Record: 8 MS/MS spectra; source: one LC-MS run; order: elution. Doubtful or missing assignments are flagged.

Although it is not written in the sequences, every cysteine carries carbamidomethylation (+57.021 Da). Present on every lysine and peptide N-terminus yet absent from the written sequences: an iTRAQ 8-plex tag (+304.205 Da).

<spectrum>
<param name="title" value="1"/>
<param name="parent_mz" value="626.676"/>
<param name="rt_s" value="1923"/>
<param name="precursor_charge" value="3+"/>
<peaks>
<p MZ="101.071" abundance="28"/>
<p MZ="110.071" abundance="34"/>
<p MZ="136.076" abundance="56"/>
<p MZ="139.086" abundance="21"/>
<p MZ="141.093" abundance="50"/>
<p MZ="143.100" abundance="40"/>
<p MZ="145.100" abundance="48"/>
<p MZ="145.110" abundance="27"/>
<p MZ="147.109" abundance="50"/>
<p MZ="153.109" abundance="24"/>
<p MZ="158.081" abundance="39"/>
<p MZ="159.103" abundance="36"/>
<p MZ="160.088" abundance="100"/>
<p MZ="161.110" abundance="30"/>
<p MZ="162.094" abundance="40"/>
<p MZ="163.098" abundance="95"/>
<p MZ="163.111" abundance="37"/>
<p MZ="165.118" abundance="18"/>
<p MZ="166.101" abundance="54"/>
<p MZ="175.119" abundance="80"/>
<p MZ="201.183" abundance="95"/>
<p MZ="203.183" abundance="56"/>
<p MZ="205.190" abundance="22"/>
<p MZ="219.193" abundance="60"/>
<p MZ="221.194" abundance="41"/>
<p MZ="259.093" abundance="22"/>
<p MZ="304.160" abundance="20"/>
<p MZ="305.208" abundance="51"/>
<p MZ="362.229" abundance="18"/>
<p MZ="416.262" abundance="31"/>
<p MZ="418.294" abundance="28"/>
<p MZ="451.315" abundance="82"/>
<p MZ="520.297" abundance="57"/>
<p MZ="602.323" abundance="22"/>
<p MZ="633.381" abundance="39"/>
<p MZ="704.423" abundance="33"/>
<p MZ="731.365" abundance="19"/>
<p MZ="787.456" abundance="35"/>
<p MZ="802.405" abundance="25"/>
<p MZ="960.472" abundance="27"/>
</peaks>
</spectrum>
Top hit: SQIATLSAAEADLQR
Confidence: 99%
Mods: only the fixed ones
Elemental formula: C72[13C]7H136N23[15N]O28
Theoretical neutral mass: 1877.0161 Da
Intensity explained: 23%
Measured neutral mass: 1877.006 Da
Peak annotations:
| m/z | ion |
|---|---|
| 175.119 | y_1 |
| 416.262 | y_3 |
| 602.323 | y_5 |
| 731.365 | y_6 |
| 802.405 | y_7 |
| 960.472 | y_9 |
| 520.297 | b_2 |
| 633.381 | b_3 |
| 704.423 | b_4 |
| 787.456 | b_5-H2O |
| 101.071 | immonium Q |

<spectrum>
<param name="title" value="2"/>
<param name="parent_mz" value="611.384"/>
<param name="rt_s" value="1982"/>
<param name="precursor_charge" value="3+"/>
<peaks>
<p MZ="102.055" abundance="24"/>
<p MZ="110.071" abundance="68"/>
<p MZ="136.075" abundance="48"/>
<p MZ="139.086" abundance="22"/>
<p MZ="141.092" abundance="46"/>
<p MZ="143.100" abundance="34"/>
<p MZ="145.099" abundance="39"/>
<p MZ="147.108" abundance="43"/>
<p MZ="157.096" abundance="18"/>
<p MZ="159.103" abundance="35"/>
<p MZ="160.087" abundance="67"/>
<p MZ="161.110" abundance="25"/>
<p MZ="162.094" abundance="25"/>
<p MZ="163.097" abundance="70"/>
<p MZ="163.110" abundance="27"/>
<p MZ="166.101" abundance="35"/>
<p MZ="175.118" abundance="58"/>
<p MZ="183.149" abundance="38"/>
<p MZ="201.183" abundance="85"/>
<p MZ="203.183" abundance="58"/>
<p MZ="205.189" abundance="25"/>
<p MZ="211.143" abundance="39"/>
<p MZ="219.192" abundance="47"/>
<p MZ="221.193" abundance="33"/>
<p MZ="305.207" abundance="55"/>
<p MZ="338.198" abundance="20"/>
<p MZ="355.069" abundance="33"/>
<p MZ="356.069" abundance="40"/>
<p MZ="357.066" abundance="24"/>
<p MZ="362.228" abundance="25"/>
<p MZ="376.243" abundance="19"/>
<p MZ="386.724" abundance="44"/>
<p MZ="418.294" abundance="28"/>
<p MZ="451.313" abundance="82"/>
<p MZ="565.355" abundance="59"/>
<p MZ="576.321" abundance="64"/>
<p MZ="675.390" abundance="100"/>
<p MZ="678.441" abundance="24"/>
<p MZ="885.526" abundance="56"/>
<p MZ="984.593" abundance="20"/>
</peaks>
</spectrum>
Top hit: AAEVPIVVAINK
Confidence: 99%
Mods: only the fixed ones
Elemental formula: C70[13C]14H146N20[15N]2O22
Theoretical neutral mass: 1831.1392 Da
Intensity explained: 30%
Measured neutral mass: 1831.130 Da
Peak annotations:
| m/z | ion |
|---|---|
| 451.313 | y_1 |
| 565.355 | y_2 |
| 678.441 | y_3 |
| 376.243 | b_1 |
| 576.321 | b_3 |
| 675.390 | b_4 |
| 885.526 | b_6 |
| 984.593 | b_7 |
| 102.055 | immonium E |
| 305.207 | intact tag |

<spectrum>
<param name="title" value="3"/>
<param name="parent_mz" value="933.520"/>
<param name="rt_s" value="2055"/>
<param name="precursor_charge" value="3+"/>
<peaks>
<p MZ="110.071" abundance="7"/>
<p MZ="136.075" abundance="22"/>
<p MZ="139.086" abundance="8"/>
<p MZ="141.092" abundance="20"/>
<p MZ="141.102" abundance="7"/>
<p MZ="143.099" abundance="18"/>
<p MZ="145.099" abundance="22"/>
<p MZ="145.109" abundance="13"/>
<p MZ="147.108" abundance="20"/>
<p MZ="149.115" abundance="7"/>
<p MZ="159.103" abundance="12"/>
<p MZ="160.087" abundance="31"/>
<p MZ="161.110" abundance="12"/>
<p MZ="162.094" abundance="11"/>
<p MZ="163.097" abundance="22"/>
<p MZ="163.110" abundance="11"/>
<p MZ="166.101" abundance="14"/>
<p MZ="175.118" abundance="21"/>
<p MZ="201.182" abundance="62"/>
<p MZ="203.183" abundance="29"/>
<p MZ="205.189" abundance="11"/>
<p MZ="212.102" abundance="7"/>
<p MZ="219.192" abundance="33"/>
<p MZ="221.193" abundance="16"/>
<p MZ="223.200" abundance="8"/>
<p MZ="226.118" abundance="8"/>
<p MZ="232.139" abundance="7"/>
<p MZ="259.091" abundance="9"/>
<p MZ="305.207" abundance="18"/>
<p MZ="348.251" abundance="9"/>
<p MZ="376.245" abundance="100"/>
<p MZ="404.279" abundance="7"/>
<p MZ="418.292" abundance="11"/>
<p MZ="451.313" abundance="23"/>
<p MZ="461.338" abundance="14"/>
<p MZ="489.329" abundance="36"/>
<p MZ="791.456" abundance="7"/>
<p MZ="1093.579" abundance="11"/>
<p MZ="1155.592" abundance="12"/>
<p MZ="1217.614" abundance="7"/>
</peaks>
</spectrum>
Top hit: AIPNLLVMRPGDGTETSGAYK
Confidence: 60%
Measured neutral mass: 2797.538 Da
Peak annotations:
| m/z | ion |
|---|---|
| 451.313 | y_1 |
| 1217.614 | y_9 |
| 1155.592 | y_19 2+ |
| 376.245 | b_1 |
| 489.329 | b_2 |
| 791.456 | b_12 2+ |
| 348.251 | a_1 |
| 461.338 | a_2 |
| 136.075 | immonium Y |
| 305.207 | intact tag |

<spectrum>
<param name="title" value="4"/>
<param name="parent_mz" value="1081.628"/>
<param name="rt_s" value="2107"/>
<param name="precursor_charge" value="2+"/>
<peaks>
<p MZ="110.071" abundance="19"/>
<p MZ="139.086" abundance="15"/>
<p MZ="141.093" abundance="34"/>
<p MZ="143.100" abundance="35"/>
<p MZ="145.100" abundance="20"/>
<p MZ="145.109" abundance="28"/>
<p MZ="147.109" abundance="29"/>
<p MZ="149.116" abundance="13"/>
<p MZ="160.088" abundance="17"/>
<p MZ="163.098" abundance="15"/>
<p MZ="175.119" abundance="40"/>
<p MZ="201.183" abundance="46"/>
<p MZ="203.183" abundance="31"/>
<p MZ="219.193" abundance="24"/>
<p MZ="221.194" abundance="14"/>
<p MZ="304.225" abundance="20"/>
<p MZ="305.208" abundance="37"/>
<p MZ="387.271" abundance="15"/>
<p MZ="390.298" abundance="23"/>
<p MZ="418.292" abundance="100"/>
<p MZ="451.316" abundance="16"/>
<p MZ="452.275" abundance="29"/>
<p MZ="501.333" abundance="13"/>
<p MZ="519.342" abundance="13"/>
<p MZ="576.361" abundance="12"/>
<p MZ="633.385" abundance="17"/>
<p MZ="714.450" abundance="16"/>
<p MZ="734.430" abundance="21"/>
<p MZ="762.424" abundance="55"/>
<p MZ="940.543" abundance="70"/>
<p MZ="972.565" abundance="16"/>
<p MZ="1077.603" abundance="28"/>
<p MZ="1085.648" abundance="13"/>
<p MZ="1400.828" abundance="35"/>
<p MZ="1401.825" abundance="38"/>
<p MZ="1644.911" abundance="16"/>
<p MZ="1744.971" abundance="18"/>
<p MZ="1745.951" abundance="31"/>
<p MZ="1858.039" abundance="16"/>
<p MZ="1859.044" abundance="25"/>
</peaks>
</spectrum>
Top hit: LTGGEPLLHPEVVEIVR
Confidence: 99%
Mods: only the fixed ones
Elemental formula: C91[13C]7H164N25[15N]O28
Theoretical neutral mass: 2161.2414 Da
Intensity explained: 52%
Measured neutral mass: 2161.241 Da
Peak annotations:
| m/z | ion |
|---|---|
| 175.119 | y_1 |
| 387.271 | y_3 |
| 714.450 | y_6 |
| 940.543 | y_8 |
| 1077.603 | y_9 |
| 1400.828 | y_12 |
| 1744.971 | y_16 |
| 418.292 | b_1 |
| 519.342 | b_2 |
| 576.361 | b_3 |
| 633.385 | b_4 |
| 762.424 | b_5 |
| 972.565 | b_7 |
| 1085.648 | b_8 |
| 501.333 | b_2-H2O |
| 390.298 | a_1 |
| 734.430 | a_5 |
| 110.071 | immonium H |
| 1401.825 | y_12 iso1 |

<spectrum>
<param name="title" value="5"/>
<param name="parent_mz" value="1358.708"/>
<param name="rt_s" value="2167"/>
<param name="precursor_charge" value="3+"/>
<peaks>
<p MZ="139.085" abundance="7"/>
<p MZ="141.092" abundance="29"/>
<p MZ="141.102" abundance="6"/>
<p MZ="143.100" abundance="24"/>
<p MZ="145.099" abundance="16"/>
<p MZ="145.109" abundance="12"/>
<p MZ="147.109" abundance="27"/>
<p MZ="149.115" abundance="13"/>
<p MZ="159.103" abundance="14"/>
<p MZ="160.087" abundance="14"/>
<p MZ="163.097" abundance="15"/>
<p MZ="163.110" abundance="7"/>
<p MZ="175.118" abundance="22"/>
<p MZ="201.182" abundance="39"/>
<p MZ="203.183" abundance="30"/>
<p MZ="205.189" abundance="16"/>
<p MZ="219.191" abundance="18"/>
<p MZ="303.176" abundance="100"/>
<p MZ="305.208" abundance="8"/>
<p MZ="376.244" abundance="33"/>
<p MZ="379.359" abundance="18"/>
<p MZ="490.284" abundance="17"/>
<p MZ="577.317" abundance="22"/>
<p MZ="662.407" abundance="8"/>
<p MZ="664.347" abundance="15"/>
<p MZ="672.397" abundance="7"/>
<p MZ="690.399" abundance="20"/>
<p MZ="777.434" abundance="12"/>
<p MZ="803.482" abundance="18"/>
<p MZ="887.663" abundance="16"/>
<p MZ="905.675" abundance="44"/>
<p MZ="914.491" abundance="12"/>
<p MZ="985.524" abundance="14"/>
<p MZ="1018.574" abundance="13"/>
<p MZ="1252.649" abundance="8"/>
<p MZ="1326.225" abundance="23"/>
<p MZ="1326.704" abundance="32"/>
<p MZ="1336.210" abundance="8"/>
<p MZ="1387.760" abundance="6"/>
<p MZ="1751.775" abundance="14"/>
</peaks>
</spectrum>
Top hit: ANSLISGAAQAVYNKYPYTTQM(+15.99)QGANFAADQR
Confidence: 90%
Mods: oxidation on M22
Elemental formula: C164[13C]14H277N49[15N]2O56S
Theoretical neutral mass: 4073.0526 Da
Intensity explained: 35%
Measured neutral mass: 4073.102 Da
Peak annotations:
| m/z | ion |
|---|---|
| 175.118 | y_1 |
| 303.176 | y_2 |
| 376.244 | b_1 |
| 490.284 | b_2 |
| 577.317 | b_3 |
| 690.399 | b_4 |
| 803.482 | b_5 |
| 1018.574 | b_8 |
| 1387.760 | b_12 |
| 672.397 | b_4-H2O |
| 662.407 | a_4 |
| 305.208 | intact tag |

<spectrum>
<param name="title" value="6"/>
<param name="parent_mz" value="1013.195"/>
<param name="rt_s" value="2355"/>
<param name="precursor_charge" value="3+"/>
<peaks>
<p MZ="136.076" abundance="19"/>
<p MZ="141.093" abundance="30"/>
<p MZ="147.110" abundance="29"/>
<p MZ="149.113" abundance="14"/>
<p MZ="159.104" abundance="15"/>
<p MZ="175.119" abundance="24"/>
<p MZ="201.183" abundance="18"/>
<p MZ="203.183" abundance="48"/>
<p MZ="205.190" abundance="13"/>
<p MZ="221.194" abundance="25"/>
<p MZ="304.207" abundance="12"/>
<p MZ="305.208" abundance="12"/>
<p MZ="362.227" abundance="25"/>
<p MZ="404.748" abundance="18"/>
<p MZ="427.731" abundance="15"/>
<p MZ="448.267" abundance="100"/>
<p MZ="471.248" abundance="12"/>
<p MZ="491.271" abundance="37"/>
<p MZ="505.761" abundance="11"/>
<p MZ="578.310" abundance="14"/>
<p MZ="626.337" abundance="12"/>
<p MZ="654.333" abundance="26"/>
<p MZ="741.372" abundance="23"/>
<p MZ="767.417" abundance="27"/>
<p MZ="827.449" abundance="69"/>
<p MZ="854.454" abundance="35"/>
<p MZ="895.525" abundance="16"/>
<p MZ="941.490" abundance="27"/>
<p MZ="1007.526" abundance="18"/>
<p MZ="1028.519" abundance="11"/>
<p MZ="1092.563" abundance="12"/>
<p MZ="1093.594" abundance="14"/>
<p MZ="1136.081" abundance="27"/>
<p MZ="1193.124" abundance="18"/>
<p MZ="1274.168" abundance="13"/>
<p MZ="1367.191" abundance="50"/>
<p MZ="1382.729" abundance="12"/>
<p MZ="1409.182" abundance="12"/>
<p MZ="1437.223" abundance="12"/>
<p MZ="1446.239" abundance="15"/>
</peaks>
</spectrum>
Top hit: not identified
Measured neutral mass: 3036.563 Da

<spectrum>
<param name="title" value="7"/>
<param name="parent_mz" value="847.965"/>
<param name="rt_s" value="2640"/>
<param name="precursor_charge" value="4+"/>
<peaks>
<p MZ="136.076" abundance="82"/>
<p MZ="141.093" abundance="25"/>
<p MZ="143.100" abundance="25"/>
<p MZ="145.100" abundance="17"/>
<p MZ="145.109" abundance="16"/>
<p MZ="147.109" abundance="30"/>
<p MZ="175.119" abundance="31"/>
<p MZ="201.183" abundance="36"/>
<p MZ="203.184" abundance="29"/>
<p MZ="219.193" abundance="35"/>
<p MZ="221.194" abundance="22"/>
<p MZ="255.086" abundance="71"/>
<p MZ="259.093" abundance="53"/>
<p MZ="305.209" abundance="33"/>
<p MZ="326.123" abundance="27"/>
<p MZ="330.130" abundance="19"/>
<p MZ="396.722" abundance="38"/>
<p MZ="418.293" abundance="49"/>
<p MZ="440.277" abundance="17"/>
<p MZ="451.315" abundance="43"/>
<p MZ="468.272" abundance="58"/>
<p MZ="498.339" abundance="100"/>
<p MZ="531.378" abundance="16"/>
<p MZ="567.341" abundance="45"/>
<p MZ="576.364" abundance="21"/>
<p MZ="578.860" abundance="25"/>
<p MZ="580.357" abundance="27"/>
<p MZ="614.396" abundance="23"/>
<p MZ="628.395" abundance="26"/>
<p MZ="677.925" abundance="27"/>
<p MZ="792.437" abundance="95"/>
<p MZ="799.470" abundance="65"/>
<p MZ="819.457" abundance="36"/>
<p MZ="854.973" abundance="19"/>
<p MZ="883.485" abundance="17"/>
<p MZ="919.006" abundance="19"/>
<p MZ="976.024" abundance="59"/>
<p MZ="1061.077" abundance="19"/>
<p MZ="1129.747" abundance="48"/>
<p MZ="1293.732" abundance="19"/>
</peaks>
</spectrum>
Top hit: SIAWGIAQQLHQAGANIGVTYLPDEK
Confidence: 90%
Mods: only the fixed ones
Elemental formula: C139[13C]14H242N40[15N]2O44
Theoretical neutral mass: 3387.8400 Da
Intensity explained: 32%
Measured neutral mass: 3387.831 Da
Peak annotations:
| m/z | ion |
|---|---|
| 451.315 | y_1 |
| 580.357 | y_2 |
| 792.437 | y_4 |
| 396.722 | y_4 2+ |
| 576.364 | b_3 |
| 819.457 | b_5 |
| 854.973 | b_13 2+ |
| 883.485 | b_14 2+ |
| 919.006 | b_15 2+ |
| 976.024 | b_16 2+ |
| 1061.077 | b_18 2+ |
| 136.076 | immonium Y |

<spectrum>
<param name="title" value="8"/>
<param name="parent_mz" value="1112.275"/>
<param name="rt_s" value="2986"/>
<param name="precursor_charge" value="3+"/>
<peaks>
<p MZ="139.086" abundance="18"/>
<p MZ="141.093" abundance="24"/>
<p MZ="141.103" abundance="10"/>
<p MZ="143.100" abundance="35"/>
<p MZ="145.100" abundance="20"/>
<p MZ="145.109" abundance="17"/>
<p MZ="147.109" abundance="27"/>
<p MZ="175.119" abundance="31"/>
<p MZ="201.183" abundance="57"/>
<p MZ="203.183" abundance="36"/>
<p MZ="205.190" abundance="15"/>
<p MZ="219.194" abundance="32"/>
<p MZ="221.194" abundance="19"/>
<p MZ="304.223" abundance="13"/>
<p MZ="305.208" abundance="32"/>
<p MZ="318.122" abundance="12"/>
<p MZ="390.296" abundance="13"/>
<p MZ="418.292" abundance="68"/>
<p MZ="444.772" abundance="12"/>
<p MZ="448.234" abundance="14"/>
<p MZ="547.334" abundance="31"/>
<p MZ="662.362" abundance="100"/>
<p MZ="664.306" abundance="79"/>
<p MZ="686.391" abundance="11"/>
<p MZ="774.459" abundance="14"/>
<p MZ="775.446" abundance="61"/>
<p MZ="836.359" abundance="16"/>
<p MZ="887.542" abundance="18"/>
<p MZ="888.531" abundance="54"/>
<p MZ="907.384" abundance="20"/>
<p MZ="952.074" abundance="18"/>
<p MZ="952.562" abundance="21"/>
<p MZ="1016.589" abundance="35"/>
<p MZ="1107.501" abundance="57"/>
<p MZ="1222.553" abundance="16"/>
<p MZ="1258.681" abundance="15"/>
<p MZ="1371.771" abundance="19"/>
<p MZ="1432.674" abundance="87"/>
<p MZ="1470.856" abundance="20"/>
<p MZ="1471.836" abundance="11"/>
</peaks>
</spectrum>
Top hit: LEDIIQQNLVKPIDSLAGDSELCR
Confidence: 99%
Mods: only the fixed ones
Elemental formula: C130[13C]14H244N38[15N]2O47S
Theoretical neutral mass: 3333.8064 Da
Intensity explained: 63%
Measured neutral mass: 3333.803 Da
Peak annotations:
| m/z | ion |
|---|---|
| 175.119 | y_1 |
| 448.234 | y_3 |
| 664.306 | y_5 |
| 836.359 | y_7 |
| 907.384 | y_8 |
| 1107.501 | y_10 |
| 1222.553 | y_11 |
| 1432.674 | y_13 |
| 418.292 | b_1 |
| 547.334 | b_2 |
| 662.362 | b_3 |
| 775.446 | b_4 |
| 888.531 | b_5 |
| 1016.589 | b_6 |
| 1258.681 | b_8 |
| 1371.771 | b_9 |
| 1470.856 | b_10 |
| 952.074 | b_11 2+ |
| 318.122 | y_2-NH3 |
| 390.296 | a_1 |

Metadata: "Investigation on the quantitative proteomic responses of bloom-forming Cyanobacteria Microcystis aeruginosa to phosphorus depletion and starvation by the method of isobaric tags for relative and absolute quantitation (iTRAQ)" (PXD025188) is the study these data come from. The sample material stems from Microcystis aeruginosa. Enzymatic digestion was performed using trypsin. These are HCD spectra acquired on Q Exactive HF.